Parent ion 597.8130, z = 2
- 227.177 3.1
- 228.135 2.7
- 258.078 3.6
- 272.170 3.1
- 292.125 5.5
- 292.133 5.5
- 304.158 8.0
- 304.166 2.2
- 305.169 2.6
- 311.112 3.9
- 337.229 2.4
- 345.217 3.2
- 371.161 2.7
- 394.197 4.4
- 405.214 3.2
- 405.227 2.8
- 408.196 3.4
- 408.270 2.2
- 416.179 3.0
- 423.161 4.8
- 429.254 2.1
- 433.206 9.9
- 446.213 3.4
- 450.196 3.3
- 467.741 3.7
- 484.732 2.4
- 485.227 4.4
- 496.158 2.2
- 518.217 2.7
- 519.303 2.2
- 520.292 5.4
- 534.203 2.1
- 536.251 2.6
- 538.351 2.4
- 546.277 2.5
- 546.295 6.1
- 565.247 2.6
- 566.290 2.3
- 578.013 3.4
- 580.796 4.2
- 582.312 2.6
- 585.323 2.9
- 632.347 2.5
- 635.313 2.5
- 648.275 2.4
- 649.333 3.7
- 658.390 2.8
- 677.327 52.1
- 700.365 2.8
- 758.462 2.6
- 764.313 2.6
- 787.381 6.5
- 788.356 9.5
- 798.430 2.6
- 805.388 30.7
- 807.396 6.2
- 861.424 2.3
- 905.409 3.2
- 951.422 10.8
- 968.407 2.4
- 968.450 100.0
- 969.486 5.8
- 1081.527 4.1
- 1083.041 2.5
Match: LIYQMIEER
Match confidence: secure, 99%
Competing matches: nothing close
Modified residues: none | Elemental formula: C53H87N13O16S | Calculated mass: 1193.6114 Da | Share of listed intensity explained: 64% | Protein match: Transcriptional regulator, MarR family (BruAb2_1099, Q576G2) | Protein positions: 134-142 | Organism: Brucella abortus | Measured neutral mass: 1193.611 Da
Fragment ions:
b(2)	227.177
y(2)	304.158
y(6)-H2O++	394.197
int(IYQ)	405.214
y(3)-NH3	416.179
y(3)	433.206
y(7)++	484.732
int(IYQM)	536.251
y(4)	546.295
b(5)	649.333
y(5)	677.327
y(6)-H2O	787.381
y(6)-NH3	788.356
y(6)	805.388
y(7)-NH3	951.422
y(7)	968.450
y(8)	1081.527

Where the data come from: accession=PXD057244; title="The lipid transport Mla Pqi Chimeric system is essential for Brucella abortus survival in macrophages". Species sampled: Brucella abortus. Recorded for this sample: material: cell lysate; extract: Strep-tag affinity pull-down of MpcA (MagStrep XT beads). Cleaved with trypsin. The spectra were recorded on timsTOF Pro.